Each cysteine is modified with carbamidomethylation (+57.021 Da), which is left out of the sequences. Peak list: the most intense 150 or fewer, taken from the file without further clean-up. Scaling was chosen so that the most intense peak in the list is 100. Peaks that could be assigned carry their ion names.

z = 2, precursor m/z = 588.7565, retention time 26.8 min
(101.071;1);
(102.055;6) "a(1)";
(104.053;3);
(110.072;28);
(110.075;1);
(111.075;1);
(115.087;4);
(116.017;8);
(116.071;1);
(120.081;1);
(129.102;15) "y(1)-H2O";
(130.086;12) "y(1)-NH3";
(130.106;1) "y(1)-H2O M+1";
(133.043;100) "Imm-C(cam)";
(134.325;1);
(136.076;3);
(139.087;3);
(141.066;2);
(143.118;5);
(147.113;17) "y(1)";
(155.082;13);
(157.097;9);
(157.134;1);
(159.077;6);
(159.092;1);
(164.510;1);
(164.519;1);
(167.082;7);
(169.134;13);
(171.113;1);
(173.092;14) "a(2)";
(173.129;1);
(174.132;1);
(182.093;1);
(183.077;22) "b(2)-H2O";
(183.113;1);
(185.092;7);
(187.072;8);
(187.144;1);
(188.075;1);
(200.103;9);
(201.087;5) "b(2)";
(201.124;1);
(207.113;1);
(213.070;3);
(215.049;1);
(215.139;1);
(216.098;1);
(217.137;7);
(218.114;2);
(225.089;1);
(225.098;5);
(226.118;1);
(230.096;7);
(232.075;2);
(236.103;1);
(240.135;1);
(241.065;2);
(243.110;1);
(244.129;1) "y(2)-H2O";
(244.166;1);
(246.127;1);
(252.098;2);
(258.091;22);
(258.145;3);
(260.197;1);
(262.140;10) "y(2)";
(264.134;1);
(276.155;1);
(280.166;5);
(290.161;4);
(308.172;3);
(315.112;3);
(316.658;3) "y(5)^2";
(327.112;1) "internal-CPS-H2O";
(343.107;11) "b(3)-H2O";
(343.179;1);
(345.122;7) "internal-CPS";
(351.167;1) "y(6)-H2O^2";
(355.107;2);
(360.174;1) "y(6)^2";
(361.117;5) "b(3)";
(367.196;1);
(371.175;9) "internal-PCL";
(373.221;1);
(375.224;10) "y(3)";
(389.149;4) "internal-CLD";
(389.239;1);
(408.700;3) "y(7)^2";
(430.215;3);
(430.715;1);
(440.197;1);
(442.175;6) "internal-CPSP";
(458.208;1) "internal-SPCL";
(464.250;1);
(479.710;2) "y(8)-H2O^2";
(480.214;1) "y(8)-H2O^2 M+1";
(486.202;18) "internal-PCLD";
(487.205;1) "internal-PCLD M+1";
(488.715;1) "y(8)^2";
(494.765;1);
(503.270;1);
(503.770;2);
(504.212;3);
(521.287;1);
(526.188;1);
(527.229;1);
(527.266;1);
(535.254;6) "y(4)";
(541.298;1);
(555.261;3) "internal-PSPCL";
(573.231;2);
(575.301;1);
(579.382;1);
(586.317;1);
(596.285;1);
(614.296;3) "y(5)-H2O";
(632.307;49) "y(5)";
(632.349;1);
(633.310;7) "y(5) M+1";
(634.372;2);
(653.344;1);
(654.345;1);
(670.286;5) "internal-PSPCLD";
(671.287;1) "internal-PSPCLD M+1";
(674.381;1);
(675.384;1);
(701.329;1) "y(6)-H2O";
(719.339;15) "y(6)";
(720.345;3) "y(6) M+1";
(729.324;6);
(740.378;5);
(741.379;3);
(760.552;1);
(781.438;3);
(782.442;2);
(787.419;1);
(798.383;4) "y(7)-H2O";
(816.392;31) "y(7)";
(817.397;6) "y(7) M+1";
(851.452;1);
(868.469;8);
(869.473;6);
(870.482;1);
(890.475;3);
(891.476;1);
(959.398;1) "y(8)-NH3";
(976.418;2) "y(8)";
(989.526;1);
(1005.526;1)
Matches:
1) EACPSPCLDK	0.99
Elemental formula: C47H77N13O18S2
Calculated monoisotopic mass: 1175.4951 Da
Backbone bonds with an ion: 8 of 9
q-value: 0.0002
Measured neutral mass: 1175.498 Da

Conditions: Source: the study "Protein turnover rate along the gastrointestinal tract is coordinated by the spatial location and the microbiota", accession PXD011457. Biological source: Mus musculus. The sample: fraction: SAX fraction pH 11. Cleaved with trypsin. The method of fragmentation was HCD.